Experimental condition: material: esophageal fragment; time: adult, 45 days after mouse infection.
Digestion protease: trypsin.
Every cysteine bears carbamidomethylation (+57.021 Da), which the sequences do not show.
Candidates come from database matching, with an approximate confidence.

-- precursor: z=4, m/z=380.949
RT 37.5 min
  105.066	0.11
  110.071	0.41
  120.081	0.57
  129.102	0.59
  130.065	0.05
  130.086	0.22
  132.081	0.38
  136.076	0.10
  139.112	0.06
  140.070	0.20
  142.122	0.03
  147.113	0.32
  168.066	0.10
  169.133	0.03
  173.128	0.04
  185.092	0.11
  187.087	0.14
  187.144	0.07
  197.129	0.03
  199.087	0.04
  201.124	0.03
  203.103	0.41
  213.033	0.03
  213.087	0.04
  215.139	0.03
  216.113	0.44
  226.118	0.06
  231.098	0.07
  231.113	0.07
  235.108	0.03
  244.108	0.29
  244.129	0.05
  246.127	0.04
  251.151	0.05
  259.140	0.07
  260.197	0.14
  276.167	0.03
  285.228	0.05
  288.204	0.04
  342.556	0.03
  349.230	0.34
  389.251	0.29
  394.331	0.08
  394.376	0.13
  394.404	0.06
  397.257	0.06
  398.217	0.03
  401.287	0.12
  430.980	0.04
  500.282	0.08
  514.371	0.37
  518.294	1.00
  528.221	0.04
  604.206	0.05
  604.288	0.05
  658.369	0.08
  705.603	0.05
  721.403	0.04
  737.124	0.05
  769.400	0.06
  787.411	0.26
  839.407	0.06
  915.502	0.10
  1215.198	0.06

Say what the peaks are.
147.113 = y_1; 260.197 = y_2; 397.257 = y_3; 658.369 = y_5; 787.411 = y_6; 915.502 = y_7; 215.139 = b_2; 129.102 = y_1-H2O; 130.086 = y_1-NH3; 769.400 = y_6-H2O; 197.129 = b_2-H2O; 187.144 = a_2; 398.217 = FHI internal; 528.221 = ENFH internal; 110.071 = imm(H); 120.081 = imm(F)

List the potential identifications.
ITEFDKENFHIK [99%]

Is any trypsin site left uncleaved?
n = 1; after K6.

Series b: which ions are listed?
b2.

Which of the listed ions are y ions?
y1, y2, y3, y5, y6 and y7.